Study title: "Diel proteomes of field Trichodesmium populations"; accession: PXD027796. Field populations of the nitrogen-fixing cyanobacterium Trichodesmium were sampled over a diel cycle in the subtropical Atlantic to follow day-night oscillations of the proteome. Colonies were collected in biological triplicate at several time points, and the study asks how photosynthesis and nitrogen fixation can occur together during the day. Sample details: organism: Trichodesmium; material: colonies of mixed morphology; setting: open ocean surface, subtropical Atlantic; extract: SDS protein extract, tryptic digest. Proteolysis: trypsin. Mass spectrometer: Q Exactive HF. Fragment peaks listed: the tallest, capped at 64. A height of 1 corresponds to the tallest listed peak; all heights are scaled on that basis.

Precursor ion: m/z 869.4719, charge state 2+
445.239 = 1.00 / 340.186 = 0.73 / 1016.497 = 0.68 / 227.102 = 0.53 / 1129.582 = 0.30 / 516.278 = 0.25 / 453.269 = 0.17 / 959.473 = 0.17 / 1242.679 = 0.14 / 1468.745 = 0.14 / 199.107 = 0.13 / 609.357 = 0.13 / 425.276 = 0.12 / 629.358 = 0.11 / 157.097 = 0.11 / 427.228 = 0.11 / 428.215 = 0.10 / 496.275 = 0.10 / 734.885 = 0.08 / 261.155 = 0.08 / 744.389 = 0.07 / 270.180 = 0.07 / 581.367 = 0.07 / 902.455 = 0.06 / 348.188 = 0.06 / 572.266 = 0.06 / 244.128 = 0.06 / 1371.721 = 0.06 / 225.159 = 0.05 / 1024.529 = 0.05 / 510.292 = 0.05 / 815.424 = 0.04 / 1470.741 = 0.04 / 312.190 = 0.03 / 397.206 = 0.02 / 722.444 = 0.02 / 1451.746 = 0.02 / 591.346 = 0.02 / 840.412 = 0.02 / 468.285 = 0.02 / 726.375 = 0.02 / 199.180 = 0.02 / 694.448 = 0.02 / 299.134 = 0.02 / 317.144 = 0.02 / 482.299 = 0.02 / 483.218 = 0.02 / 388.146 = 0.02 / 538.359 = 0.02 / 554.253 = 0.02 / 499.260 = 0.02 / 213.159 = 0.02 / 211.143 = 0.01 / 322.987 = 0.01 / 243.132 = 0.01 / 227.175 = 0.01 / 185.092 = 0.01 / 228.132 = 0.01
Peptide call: GVLPELIGGSADLAPSNK
ID confidence: near certain
Modified residues: none
Theoretical neutral mass: 1736.9309 Da
Mass error: -0.9 ppm
Share of listed intensity explained: 92%
Bond coverage: 15 of 17
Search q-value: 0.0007
Termini: one end was not made by the enzyme
Stretches of unproven order: G1-V2, N17-K18
Fragment ions: y2+ (261.16), y3+ (348.19), y4+ (445.24), y5+ (516.28), y6+ (629.36), y7+ (744.39), y8+ (815.42), y9+ (902.46), y10+ (959.47), y11+ (1016.50), y12+ (1129.58), y13+ (1242.68), y14+ (1371.72), y15+ (1468.75), y15++ (734.89), b2+ (157.10), b3+ (270.18), b5+ (496.28), b6+ (609.36), b7+ (722.44), y2-NH3+ (244.13), y4-H2O+ (427.23), y4-NH3+ (428.22), y7-H2O+ (726.38), y15-NH3+ (1451.75), b6-H2O+ (591.35), a6+ (581.37), a7+ (694.45), internal-PS (185.09), internal-PE-CO (199.11), internal-LI-CO (199.18), internal-LP (211.14), internal-VL (213.16), internal-PE (227.10), internal-LI (227.18), internal-IGG (228.13), internal-EL (243.13), internal-PSN (299.13), internal-LPE (340.19), internal-DLAP (397.21), internal-LPEL (453.27), internal-PELIG (510.29)